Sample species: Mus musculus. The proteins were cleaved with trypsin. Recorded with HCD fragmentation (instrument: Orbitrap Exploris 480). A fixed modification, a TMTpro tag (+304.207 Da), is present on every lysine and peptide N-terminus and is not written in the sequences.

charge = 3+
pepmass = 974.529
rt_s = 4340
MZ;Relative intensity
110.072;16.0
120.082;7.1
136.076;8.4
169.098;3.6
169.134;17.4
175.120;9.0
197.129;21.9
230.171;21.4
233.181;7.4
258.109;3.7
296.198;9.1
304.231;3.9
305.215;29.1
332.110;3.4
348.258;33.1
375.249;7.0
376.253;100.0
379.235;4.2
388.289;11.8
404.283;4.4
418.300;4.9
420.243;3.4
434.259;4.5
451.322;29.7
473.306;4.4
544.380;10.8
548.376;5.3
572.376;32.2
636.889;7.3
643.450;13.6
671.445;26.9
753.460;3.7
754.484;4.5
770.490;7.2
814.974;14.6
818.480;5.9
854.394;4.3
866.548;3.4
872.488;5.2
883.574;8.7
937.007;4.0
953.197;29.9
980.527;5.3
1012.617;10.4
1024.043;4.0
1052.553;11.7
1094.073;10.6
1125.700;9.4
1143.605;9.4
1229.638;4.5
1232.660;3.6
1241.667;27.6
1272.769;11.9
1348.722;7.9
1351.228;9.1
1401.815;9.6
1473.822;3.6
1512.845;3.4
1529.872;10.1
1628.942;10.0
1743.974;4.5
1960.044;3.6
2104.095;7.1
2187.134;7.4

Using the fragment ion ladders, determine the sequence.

With m/z 974.529 and charge 3+, the precursor has a neutral mass of 2920.565 Da.

Starting from water plus a proton (19.018), the y series reads from the C-terminus:
y1 451.322: +432.304 = K(+304.21)
y3 770.490: +319.168 = a gap consistent with R + Y
y4 883.574: +113.084 = L/I
y5 1012.617: +129.043 = E
y6 1125.700: +113.083 = L/I
y7 1272.769: +147.069 = F
y8 1401.815: +129.046 = E
y9 1529.872: +128.057 = Q
y10 1628.942: +99.070 = V
y11 1743.974: +115.032 = D
y13 1960.044: +216.070 = a gap consistent with D + T, or E + S
y15 2104.095: +144.051 = a gap consistent with G + S
MH+ minus the last y ion: 817.48 = a gap, not read here

The b series goes from the N-terminus, and its starting value is a proton (1.007):
b1 376.253: +375.246 = A with the terminal +304.21
b2 473.306: +97.053 = P
b3 572.376: +99.070 = V
b4 671.445: +99.069 = V
b5 818.480: +147.035 = M(+15.99)

Reading, N- to C-terminus: APVVM[+15.9949][144.051][216.070]DVQEFLEL[319.168]K (unresolved stretches are given as masses). Any L could be I.

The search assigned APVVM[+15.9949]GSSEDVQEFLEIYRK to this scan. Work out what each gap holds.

144.051 Da is GS, whose residues add up to 144.053.
216.070 Da is SE, whose residues add up to 216.075.
319.168 Da is YR, whose residues add up to 319.164.
Peptide mass: 2920.550 Da (calculated).

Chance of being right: 0.99
Fragment matches: 451.322 = y1 | 770.490 = y3 | 883.574 = y4 | 1012.617 = y5 | 1125.700 = y6 | 1272.769 = y7 | 636.889 = y7++ | 1401.815 = y8 | 1529.872 = y9 | 1628.942 = y10 | 814.974 = y10++ | 1743.974 = y11 | 872.488 = y11++ | 937.007 = y12++ | 1960.044 = y13 | 980.527 = y13++ | 1024.043 = y14++ | 2104.095 = y15 | 1052.553 = y15++ | 376.253 = b1 | 473.306 = b2 | 572.376 = b3 | 671.445 = b4 | 818.480 = b5 | 753.460 = y3-NH3 | 866.548 = y4-NH3 | 1512.845 = y9-NH3 | 2187.134 = y16-CH4SO | 754.484 = b5-CH4SO | 1229.638 = b10-CH4SO | 348.258 = a1 | 544.380 = a3 | 643.450 = a4 | 953.197 = prec-CH4SO+++ | 169.134 = int(PV-CO) | 197.129 = int(PV) | 258.109 = int(QE) | 296.198 = int(PVV) | 332.110 = int(SED) | 120.082 = imm F | 136.076 = imm Y | 305.215 = intact tag